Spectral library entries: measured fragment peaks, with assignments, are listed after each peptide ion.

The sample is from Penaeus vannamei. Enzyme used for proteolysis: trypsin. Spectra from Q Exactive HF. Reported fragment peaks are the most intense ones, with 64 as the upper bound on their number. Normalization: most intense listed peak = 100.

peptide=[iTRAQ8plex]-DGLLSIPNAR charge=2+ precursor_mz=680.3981
110.071; 95
112.087; 10 (imm. R-NH3)
139.086; 18
141.093; 31
145.100; 16
147.112; 22
157.097; 10
158.092; 13 (y1-NH3)
159.104; 22
163.111; 11
175.119; 96 (y1)
201.182; 42
203.183; 50
205.189; 17
210.025; 11
212.103; 16
219.193; 29
221.194; 43
223.200; 16
283.139; 12 (int. PNA)
288.202; 35
305.206; 18
323.216; 45
387.271; 11
414.192; 9
418.291; 24
420.236; 85 (b1)
423.199; 10
440.224; 48 (y4-NH3)
451.312; 29
457.251; 45 (y4)
477.258; 19 (b2)
533.317; 37
562.349; 17 (a3)
570.340; 10 (y5)
590.341; 29 (b3)
657.367; 27 (y6)
662.356; 39
671.391; 18 (precursor-H2O++)
703.428; 15 (b4)
770.452; 22 (y7)
772.453; 22 (b5-H2O)
775.445; 21
775.904; 22
776.416; 13
790.452; 21 (b5)
825.410; 13
827.382; 12
845.394; 15
846.479; 12
866.438; 18
885.529; 14 (b6-H2O)
940.556; 94 (y9)
945.483; 11
1055.584; 100
1056.535; 57
1057.521; 22
1073.500; 22
1141.604; 16
1199.684; 10
1212.597; 19
1214.591; 24
1215.666; 23
1217.687; 41
Certainty: 0.99

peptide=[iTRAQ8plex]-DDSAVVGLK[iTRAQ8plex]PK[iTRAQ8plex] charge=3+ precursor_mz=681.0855
110.071; 16
136.076; 6
141.094; 8
143.101; 26
143.110; 10
145.100; 38
145.110; 14
147.110; 11
149.116; 6
161.110; 11
163.111; 26
175.119; 8
187.126; 9
188.110; 7
201.182; 100
203.183; 10
205.190; 5
219.192; 82
221.194; 10
223.201; 5
253.079; 8
274.688; 7 (y2++)
284.180; 5
305.209; 27 (whole tag)
323.217; 9
388.290; 6
404.275; 9
418.298; 7
420.238; 26 (b1)
436.243; 6
451.315; 32 (y1)
490.837; 5 (y3++)
530.357; 8 (y2-H2O)
535.265; 31 (b2)
547.369; 7
548.369; 83 (y2)
575.890; 10 (y5++)
622.290; 9
625.426; 6 (y6++)
664.357; 7
675.077; 5 (precursor-H2O+++)
675.332; 5
693.334; 26 (b4)
733.455; 6
747.442; 30 (b9++)
754.000; 5 (y9++)
792.402; 27 (b5)
868.504; 10
869.019; 40
891.469; 16 (b6)
912.024; 13
932.600; 5
940.581; 6
941.060; 13
948.492; 17 (b7)
949.076; 6
949.526; 11
950.067; 17
1057.556; 7
1061.579; 13 (b8)
1078.614; 5
1150.787; 5
1189.695; 6
1432.854; 5
Certainty: 0.99